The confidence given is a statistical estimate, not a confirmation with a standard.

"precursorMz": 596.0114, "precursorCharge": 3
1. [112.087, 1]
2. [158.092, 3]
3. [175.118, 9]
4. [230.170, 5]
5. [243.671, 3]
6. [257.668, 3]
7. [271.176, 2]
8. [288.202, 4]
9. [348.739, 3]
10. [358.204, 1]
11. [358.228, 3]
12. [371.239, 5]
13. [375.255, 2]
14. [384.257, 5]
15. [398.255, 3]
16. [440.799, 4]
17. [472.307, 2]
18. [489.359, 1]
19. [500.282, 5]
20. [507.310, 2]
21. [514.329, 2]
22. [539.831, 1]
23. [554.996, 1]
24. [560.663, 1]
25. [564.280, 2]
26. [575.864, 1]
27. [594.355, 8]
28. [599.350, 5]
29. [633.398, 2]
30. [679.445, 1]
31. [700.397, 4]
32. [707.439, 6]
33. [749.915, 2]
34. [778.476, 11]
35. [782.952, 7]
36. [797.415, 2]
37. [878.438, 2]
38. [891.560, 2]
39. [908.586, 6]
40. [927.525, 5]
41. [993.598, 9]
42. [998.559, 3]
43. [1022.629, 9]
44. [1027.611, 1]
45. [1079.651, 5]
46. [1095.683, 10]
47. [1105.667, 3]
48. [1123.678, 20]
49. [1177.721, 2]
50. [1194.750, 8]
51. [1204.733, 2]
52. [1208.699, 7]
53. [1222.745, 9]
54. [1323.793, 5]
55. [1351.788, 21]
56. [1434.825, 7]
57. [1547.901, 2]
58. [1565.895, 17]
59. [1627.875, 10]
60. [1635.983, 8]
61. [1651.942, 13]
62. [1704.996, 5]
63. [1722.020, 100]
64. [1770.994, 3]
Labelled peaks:
1351.788 b10
1123.678 b8
778.476 b5-NH3
1095.683 a8
1022.629 b7
1222.745 b9
175.118 y1
1194.750 a9
594.355 b3-NH3
1208.699 y11-CH4SO
1434.825 b11-CH4SO
908.586 b6
707.439 b4-NH3
1323.793 a10
371.239 y3-CH4SO
500.282 y4-CH4SO
927.525 y8-CH4SO
599.350 y5-CH4SO
230.170 tag ion
700.397 y6-CH4SO
288.202 y2
257.668 b2²⁺
998.559 y9-CH4SO
158.092 y1-NH3
398.255 b5²⁺
358.228 b1
1105.667 b8-H2O
1547.901 b12-CH4SO
878.438 y7
1204.733 b9-H2O
271.176 y2-NH3
514.329 b2
564.280 y4
891.560 b6-NH3
749.915 b11²⁺
112.087 R-NH3 immonium
First choice: [TMT6plex]-QRPLALNTVEM[Oxidation]LR, almost certain
Molecular formula: C74[13C]4H137N22[15N]O22S | Theoretical neutral mass: 1785.0134 Da | Mass error: -0.6 ppm | Explained intensity: 49% | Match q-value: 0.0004 | Protein match: DNA topoisomerase 3-beta-1 (Top3b, Q9Z321) | Protein's organism: Mus musculus | Observed mass: 1785.012 Da

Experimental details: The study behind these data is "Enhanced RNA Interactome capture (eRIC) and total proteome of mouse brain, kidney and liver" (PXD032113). The biological source of the sample is Mus musculus. Recorded for this sample: strain: C57BL/6J; genotype: wild type. The protease here was trypsin. The mass spectrometer was Orbitrap Fusion Lumos.